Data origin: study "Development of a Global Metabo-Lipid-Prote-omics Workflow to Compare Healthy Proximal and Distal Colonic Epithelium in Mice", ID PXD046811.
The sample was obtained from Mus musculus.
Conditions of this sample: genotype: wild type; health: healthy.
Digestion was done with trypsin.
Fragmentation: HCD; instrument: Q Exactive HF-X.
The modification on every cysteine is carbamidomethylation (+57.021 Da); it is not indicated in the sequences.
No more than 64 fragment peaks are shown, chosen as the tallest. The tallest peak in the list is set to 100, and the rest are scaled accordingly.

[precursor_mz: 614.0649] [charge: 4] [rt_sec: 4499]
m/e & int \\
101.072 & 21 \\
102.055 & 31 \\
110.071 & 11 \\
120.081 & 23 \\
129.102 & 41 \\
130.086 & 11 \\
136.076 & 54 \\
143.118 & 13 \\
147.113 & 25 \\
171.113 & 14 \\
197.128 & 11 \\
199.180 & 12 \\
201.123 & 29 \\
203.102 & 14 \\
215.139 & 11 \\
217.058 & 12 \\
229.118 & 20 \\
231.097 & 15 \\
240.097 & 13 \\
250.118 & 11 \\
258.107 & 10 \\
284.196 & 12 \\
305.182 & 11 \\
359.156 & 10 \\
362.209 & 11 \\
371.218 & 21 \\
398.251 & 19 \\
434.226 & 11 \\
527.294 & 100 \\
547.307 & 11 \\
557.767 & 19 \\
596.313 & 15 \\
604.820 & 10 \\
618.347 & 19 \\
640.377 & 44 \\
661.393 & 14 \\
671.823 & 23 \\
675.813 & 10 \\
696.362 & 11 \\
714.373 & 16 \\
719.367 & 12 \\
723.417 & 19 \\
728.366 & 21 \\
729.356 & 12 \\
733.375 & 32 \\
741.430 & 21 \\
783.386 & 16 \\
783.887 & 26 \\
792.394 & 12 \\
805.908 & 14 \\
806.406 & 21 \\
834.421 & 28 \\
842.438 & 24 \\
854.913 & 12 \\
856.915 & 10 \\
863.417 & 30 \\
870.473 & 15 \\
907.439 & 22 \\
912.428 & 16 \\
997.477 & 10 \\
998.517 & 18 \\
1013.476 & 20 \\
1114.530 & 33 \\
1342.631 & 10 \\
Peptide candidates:
- RIQEITEQLDITTSEYEKEK - 0.99
Mods: none | Elemental formula: C105H173N27O40 | Cleavages seen: 12 of 19 | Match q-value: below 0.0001 | Source protein: 60 kDa heat shock protein, mitochondrial (Hspd1, P63038) | Observed mass: 2452.230 Da
Annotated peaks: immonium Q at 101.07, immonium E at 102.06, y1-H2O at 129.10, y1-NH3 at 130.09, immonium Y at 136.08, y1 at 147.11, internal IT-H2O at 197.13, internal LD-CO at 201.12, internal TT at 203.10, internal IT at 215.14, internal LD at 229.12, internal TE at 231.10, internal QE-H2O at 240.10, internal QE at 258.11, internal TEQ at 359.16, b6-H2O(2+) at 362.21, b6(2+) at 371.22, b3 at 398.25, b4 at 527.29, b9-H2O(2+) at 547.31, y9(2+) at 557.77, b10-H2O(2+) at 604.82, b5 at 640.38, y11(2+) at 671.82, y5 at 696.36, b6-H2O at 723.42, y12(2+) at 728.37, b6 at 741.43, y13-H2O(2+) at 783.39, y13-NH3(2+) at 783.89, y13(2+) at 792.39, y14(2+) at 856.92, b7 at 870.47, y15(2+) at 907.44, y7 at 912.43, y8 at 1013.48, y9 at 1114.53, y11 at 1342.63